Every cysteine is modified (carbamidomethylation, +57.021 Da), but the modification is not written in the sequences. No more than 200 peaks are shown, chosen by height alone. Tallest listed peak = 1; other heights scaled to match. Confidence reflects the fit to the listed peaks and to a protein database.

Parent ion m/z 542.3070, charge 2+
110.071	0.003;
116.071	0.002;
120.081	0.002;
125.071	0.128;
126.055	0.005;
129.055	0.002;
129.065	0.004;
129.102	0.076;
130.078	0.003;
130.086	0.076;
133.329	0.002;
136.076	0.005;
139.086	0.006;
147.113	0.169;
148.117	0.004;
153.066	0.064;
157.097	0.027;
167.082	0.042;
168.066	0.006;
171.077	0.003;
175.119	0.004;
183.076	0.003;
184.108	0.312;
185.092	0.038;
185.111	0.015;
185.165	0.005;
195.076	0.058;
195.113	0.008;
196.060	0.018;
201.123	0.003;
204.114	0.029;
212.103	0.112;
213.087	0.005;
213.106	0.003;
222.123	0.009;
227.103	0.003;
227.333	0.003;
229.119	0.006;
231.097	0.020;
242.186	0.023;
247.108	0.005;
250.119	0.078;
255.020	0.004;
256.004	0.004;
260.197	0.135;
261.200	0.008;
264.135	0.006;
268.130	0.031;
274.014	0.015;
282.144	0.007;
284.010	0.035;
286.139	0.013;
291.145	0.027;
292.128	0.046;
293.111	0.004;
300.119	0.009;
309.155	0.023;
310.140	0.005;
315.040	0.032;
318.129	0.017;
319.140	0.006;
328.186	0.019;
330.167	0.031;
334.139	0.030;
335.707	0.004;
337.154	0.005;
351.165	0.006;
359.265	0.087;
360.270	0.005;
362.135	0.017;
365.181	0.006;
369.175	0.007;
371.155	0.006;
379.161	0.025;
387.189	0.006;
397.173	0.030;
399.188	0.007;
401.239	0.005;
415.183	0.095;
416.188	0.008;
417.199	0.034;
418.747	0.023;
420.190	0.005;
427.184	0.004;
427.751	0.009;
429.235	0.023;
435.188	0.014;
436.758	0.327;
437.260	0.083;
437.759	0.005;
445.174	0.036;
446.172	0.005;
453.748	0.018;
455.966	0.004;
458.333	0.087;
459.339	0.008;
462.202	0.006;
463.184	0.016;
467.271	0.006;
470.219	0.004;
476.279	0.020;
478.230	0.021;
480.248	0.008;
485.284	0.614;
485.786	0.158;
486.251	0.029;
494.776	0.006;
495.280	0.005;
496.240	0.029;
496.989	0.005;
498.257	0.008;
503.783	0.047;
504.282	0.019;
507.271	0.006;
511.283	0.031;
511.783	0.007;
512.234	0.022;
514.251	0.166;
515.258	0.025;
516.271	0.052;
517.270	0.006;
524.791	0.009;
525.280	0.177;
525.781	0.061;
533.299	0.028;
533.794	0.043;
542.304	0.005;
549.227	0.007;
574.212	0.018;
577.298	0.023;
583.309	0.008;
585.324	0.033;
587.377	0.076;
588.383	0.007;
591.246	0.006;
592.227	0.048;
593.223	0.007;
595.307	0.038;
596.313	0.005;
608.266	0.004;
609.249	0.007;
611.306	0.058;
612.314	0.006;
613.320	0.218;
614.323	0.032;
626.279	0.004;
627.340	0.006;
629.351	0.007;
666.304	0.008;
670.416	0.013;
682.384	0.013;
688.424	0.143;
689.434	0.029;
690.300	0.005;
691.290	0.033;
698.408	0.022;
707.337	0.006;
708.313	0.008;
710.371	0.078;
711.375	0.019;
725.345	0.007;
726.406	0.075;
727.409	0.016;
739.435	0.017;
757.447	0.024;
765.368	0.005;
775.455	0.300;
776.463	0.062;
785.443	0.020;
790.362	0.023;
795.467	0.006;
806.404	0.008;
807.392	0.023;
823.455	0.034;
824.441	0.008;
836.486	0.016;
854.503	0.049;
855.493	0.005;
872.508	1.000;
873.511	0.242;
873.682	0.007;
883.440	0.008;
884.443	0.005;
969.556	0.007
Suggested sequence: NPPSTEVVIK
Assignment confidence: almost certain, 99%
Modified residues: none; Error: +2.1 ppm; Share of listed intensity explained: 74%; Bonds covered: 9 of 9; Species: Homo sapiens; Stretches of unproven order: none
Fragment assignments: y1-H2O at 129.102, y1-NH3 at 130.086, y1 at 147.113, y1 isotope at 148.117, int. PS-CO at 157.097, int. PS-H2O at 167.082, a2 at 184.108, int. PS at 185.092, a2 isotope at 185.111, b2-NH3 at 195.076, int. PP at 195.113, int. EV-CO at 201.123, b2 at 212.103, int. TE-H2O at 213.087, b2 isotope at 213.106, int. EV at 229.119, int. TE at 231.097, y2-H2O at 242.186, y2 at 260.197, y2 isotope at 261.200, int. PPS-H2O at 264.135, int. PST-H2O at 268.130, int. PPS at 282.144, int. PST at 286.139, b3-H2O at 291.145, b3-NH3 at 292.128, int. STE-H2O at 300.119, b3 at 309.155, int. STE at 318.129, int. EVV at 328.186, int. TEV at 330.167, y6-H2O²⁺ at 335.707, y3 at 359.265, y3 isotope at 360.270, b4-NH3 at 379.161, int. PSTE at 415.183, int. PSTE isotope at 416.188, int. STEV at 417.199, y8-H2O²⁺ at 427.751, int. TEVV at 429.235, y8²⁺ at 436.758, y8²⁺ isotope at 437.260, y8²⁺ 2nd isotope at 437.759, y4 at 458.333, y4 isotope at 459.339, y9-H2O²⁺ at 476.279, y9²⁺ at 485.284, y9²⁺ isotope at 485.786, int. PPSTE at 512.234, int. PSTEV at 514.251, int. PSTEV isotope at 515.258, prec-H2O²⁺ at 533.299, prec-NH3²⁺ at 533.794, prec²⁺ at 542.304, y5 at 587.377, y5 isotope at 588.383, b6-H2O at 608.266, b6-NH3 at 609.249, int. PPSTEV at 611.306, int. PPSTEV isotope at 612.314, int. PSTEVV at 613.320, int. PSTEVV isotope at 614.323, b6 at 626.279, y6-H2O at 670.416, y6 at 688.424, b7-H2O at 707.337, b7-NH3 at 708.313, b7 at 725.345, y7-H2O at 757.447, y7 at 775.455, y7 isotope at 776.463, b8-H2O at 806.404, b8-NH3 at 807.392, y8-H2O at 854.503, y8 at 872.508, y8 isotope at 873.511, y9 at 969.556

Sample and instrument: Sample: Homo sapiens. Proteolysis was carried out with trypsin. Fragmentation was carried out by HCD.